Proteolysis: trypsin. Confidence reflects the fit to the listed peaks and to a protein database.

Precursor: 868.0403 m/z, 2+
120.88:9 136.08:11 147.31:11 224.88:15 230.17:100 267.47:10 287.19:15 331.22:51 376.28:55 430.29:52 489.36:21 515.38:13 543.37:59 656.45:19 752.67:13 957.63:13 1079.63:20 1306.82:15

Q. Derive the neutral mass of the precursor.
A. First m/z − 1.00728, then × 2: 1734.066 Da.

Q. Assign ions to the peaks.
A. y1 +K(tmt) 376.28; y2 +I 489.36; y7 1079.63; b1 +(tmt)-T 331.22; b2 +V 430.29; b3 +L 543.37; b4 +I 656.45; a3 515.38; Imm-Y 136.08; intact tag 230.17

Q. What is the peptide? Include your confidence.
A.
- (tmt)-TVLIGEYLQIK(tmt) (99%)

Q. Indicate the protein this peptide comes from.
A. Fibroblast growth factor receptor 2 (FGFR2, P21802), residues 85 to 95.

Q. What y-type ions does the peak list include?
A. y1, y2 and y7.